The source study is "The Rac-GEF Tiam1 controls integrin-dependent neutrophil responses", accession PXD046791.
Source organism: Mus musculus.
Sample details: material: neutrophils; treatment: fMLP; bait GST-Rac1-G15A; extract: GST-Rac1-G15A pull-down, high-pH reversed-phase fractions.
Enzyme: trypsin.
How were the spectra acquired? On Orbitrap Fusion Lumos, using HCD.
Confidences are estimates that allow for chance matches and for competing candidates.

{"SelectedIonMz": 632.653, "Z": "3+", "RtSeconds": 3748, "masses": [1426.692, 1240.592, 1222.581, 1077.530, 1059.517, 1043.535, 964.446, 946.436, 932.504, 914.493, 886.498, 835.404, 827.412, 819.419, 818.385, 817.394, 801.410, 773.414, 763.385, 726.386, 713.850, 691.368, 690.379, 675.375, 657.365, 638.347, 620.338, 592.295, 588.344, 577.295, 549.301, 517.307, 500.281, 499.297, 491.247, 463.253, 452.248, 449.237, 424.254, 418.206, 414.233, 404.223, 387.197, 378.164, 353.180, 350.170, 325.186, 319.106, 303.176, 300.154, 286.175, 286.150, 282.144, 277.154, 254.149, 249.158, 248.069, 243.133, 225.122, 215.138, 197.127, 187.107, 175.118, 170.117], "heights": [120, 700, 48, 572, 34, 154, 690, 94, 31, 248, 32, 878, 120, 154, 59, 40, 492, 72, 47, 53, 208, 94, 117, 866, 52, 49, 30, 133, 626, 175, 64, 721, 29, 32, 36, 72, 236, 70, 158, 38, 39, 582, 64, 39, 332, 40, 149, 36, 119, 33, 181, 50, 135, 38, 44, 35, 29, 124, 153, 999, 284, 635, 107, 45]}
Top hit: EIGAVK[Carboxymethyl]YLEC[Carbamidomethyl]SALTQR [medium]
Observed mass: 1894.937 Da
Explained peaks: 215.138 is a2, 835.404 is y7, 675.375 is y6, 517.307 is y4, 1240.592 is y10, 964.446 is y8, 588.344 is y5, 404.223 is y3, 1077.530 is y9, 801.410 is b7-H2O, 353.180 is b4-H2O, 914.493 is b8-H2O, 452.248 is b5-H2O, 713.850 is y11 2+, 286.175 is int(VK[Carboxymethyl]), 819.419 is b7, 1043.535 is b9-H2O, 225.122 is b2-H2O, 282.144 is b3-H2O, 592.295 is int(K[Carboxymethyl]YLE), 243.133 is b2, 1426.692 is y11, 827.412 is y14 2+, 303.176 is y2, 175.118 is y1, 946.436 is y8-H2O, 463.253 is int(K[Carboxymethyl]YL), 449.237 is int(VK[Carboxymethyl]Y), 387.197 is y3-NH3, 818.385 is y7-NH3, 657.365 is y6-H2O, 286.150 is y2-NH3, 638.347 is b6-H2O, 1222.581 is y10-H2O, 763.385 is y12 2+, 350.170 is int(K[Carboxymethyl]Y), 817.394 is y7-H2O, 414.233 is int(GAVK[Carboxymethyl]), 418.206 is y7 2+, 277.154 is int(YL), 319.106 is int(C[Carbamidomethyl]SA), 249.158 is int(YL-CO), 1059.517 is y9-H2O, 300.154 is b3, 499.297 is y4-H2O, 932.504 is b8, 500.281 is y4-NH3, 248.069 is int(C[Carbamidomethyl]S)